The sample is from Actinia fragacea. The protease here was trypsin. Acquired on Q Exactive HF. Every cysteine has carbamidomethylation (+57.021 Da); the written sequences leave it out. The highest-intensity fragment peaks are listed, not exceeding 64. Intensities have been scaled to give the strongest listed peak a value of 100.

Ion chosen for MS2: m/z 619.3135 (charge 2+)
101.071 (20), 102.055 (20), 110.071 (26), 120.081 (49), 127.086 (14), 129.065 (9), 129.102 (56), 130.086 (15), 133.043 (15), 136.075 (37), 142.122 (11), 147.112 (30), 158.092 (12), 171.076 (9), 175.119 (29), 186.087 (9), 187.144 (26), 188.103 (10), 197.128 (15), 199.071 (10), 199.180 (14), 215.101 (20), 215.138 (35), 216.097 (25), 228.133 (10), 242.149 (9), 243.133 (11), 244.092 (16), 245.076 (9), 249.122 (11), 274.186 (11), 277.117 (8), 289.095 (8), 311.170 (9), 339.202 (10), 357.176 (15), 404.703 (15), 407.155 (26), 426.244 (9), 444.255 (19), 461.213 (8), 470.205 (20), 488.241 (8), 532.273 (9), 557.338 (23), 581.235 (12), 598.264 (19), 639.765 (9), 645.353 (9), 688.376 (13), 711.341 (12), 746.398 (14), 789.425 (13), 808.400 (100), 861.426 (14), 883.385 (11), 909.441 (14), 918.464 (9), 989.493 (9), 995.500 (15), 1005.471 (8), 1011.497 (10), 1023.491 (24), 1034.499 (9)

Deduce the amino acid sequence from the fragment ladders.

The precursor has m/z 619.3135 and charge 2+, which gives a neutral mass of 1236.612 Da.

Take water plus a proton (19.018) as the start and read the y series from the C-terminus:
y1 147.112: +128.094 = K
y3 470.205: +323.093 = a gap, perhaps C(+57.02) + Y
y4 598.264: +128.059 = Q
y5 711.341: +113.077 = L/I
y6 808.400: +97.059 = P
y7 909.441: +101.041 = T
y8 1023.491: +114.050 = N
MH+ exceeds the last y ion by 214.13, corresponding to a gap, perhaps L/I + T

Together the steps give (214.13 Da)NTPLQ(323.093 Da)K, with each open stretch written as its mass. L stands for leucine or isoleucine, which have the same mass.

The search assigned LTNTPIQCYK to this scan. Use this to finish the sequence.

LT weighs 214.132, for the gap of 214.13.
C(cam)Y weighs 323.094, for the gap of 323.093.
The whole peptide comes to 1236.617 Da, against 1236.612 measured.

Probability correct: 99%
Assignments:
101.071,Imm-Q
129.102,y1-H2O
130.086,y1-NH3
133.043,Imm-C(cam)
136.075,Imm-Y
147.112,y1
187.144,a2
197.128,b2-H2O
215.138,b2
311.170,b3-H2O
339.202,PIQ internal
404.703,y6^2
470.205,y3
581.235,y4-NH3
598.264,y4
711.341,y5
808.400,y6
909.441,y7
1005.471,y8-H2O
1023.491,y8